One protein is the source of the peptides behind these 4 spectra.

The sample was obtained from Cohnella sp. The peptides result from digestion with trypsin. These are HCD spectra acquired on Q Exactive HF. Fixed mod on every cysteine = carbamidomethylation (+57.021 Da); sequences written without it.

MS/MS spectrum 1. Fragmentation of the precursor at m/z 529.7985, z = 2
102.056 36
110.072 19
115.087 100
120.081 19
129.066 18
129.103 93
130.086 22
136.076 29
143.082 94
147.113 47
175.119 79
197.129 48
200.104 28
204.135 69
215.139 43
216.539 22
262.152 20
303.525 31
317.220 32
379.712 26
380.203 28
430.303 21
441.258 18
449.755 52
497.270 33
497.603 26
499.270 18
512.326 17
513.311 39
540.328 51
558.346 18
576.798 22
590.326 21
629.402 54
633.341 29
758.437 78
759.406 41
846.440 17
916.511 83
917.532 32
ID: AAGTEAQLLGK
Confidence in the match: 0.99
Close rivals: none
Peak annotations: [(115.09, "a2"), (143.08, "b2"), (129.10, "y1-18"), (916.51, "y9"), (758.44, "y7"), (204.14, "y2"), (629.40, "y6"), (449.76, "y9-18^2"), (147.11, "y1"), (102.06, "E immonium"), (317.22, "y3"), (200.10, "b3"), (130.09, "y1-17"), (430.30, "y4"), (129.07, "int(AG)")]

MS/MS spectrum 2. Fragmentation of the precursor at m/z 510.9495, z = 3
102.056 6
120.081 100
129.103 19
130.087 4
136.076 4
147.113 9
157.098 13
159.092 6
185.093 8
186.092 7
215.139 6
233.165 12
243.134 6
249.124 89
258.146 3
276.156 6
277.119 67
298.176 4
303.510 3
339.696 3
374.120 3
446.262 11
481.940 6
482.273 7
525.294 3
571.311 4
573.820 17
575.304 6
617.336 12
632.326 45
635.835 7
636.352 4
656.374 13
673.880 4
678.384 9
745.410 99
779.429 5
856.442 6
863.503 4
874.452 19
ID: SPLSPWGKPTLGYK
Confidence in the match: 0.99
Close rivals: none
Peak annotations: [(129.10, "y1-18"), (573.82, "y10^2"), (157.10, "a2"), (617.34, "y11^2"), (678.38, "y6"), (147.11, "y1"), (185.09, "b2"), (482.27, "y13^3 isotope"), (481.94, "y13^3"), (159.09, "W immonium"), (863.50, "y8"), (136.08, "Y immonium"), (673.88, "y12^2"), (298.18, "b3"), (130.09, "y1-17"), (525.29, "y9^2"), (339.70, "y6^2")]
Probably co-isolated: FELGEGLEK/2 at m/z 511.27, with y2 276.16, b2 277.12, y4 446.26, y5 575.30, y6 632.33, y7 745.41, y8 874.45

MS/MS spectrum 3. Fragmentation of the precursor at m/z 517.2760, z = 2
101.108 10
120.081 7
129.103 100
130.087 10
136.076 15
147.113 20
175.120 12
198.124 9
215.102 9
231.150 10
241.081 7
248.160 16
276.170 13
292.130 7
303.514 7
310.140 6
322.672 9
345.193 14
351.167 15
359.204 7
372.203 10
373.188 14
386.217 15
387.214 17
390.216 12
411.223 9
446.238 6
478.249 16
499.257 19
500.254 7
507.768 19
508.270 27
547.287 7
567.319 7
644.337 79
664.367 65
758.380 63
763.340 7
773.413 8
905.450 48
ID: KFNPTSPSR
Confidence in the match: 0.99
Close rivals: none
Peak annotations: [(644.34, "y6"), (758.38, "y7"), (905.45, "y8"), (508.27, "precursor-18^2"), (373.19, "b3-17"), (276.17, "b2"), (390.22, "b3"), (175.12, "y1"), (372.20, "b3-18"), (101.11, "a1"), (322.67, "y6^2"), (547.29, "y5"), (359.20, "y3"), (120.08, "F immonium"), (446.24, "y4")]

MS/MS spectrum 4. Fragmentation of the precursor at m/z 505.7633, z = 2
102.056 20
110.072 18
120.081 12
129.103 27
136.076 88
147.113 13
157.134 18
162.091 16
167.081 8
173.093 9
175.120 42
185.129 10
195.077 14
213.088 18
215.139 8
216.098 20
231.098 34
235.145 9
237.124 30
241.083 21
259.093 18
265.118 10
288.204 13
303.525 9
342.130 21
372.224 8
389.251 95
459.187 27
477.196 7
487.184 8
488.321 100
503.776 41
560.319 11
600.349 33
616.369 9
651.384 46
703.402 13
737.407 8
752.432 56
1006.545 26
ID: EETYVTIR
Confidence in the match: 0.99
Close rivals: none
Peak annotations: [(488.32, "y4"), (389.25, "y3"), (136.08, "Y immonium"), (752.43, "y6"), (651.38, "y5"), (175.12, "y1"), (231.10, "a2"), (237.12, "int(TY-28)"), (342.13, "b3-18"), (241.08, "b2-18"), (102.06, "a1"), (259.09, "b2"), (288.20, "y2"), (265.12, "int(TY)"), (215.14, "int(TI)"), (372.22, "y3-17")]

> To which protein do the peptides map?
Large ribosomal subunit protein uL2 (rplB, A0ABT6T984, Cohnella hashimotonis).

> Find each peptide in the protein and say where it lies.
KFNPTSPSR (5-13), AAGTEAQLLGK (157-167), EETYVTIR (168-175), SPLSPWGKPTLGYK (245-258).

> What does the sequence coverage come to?
15% of the sequence (42 out of 275 residues).